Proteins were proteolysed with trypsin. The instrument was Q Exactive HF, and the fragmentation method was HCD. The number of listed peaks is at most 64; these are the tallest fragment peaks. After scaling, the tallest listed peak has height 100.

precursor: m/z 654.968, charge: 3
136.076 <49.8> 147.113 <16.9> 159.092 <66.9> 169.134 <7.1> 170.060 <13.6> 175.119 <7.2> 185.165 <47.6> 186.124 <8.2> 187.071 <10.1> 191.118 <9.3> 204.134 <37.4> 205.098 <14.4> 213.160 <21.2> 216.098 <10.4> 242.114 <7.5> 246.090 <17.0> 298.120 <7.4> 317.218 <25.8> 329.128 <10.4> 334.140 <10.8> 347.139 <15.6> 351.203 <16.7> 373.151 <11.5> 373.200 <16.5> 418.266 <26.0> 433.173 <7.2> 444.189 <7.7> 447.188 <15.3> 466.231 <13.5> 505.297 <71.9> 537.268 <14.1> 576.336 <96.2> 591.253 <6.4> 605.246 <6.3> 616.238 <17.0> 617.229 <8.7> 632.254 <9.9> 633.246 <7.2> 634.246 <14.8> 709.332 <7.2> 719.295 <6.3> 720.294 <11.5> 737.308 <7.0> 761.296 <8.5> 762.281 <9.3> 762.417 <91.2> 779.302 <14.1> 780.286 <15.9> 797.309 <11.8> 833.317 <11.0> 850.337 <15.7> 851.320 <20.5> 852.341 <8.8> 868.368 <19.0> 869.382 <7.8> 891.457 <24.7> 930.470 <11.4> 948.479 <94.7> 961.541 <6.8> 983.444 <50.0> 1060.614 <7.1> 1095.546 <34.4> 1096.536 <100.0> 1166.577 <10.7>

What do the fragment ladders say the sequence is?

Neutral precursor mass: 1961.882 Da, from m/z 654.968 at charge 3+.

From a start of water plus a proton (19.018), the y ions read from the C-terminal end:
y1 147.113: +128.095 = K
y2 204.134: +57.021 = G
y3 317.218: +113.084 = L/I
y4 418.266: +101.048 = T
y5 505.297: +87.031 = S
y6 576.336: +71.039 = A
y7 762.417: +186.081 = W
y8 891.457: +129.040 = E
y9 948.479: +57.022 = G
y10 1095.546: +147.067 = F
y11 1166.577: +71.031 = A
Gap between the last y ion and the whole peptide (MH+): 796.31 = a gap that this step does not resolve

In the b series, reading runs from the N-terminus and begins at a proton (1.007):
b2 246.090: +245.083 = a gap, perhaps M + N
b3 347.139: +101.049 = T
b ion 634.246: +287.107 = a gap, perhaps T + W
b ion 797.309: +163.063 = Y

That gives <245.083>T<287.107>YAFGEWASTLGK; these steps do not settle the rest. L is written for L/I.

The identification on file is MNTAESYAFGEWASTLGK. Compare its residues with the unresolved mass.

245.083: MN, 245.083 by calculation
287.107: AES, 287.112 by calculation
Its calculated mass is 1961.883 Da, and the precursor gives 1961.882.

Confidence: very high, 99%
Fragment assignments: 136.076 is imm(Y); 147.113 is y1; 159.092 is imm(W); 186.124 is y2-18; 187.071 is int(GE); 204.134 is y2; 205.098 is int(FG); 216.098 is int(NT); 246.090 is b2; 317.218 is y3; 329.128 is b3-18; 334.140 is int(FGE); 347.139 is b3; 373.151 is int(GEW); 373.200 is y7-17^2; 418.266 is y4; 444.189 is int(GEWA); 466.231 is y9-17^2; 505.297 is y5; 576.336 is y6; 616.238 is b6-18; 617.229 is b6-17; 634.246 is b6; 762.417 is y7; 779.302 is b7-18; 780.286 is b7-17; 797.309 is b7; 850.337 is b8-18; 851.320 is b8-17; 891.457 is y8; 930.470 is y9-18; 948.479 is y9; 1095.546 is y10; 1166.577 is y11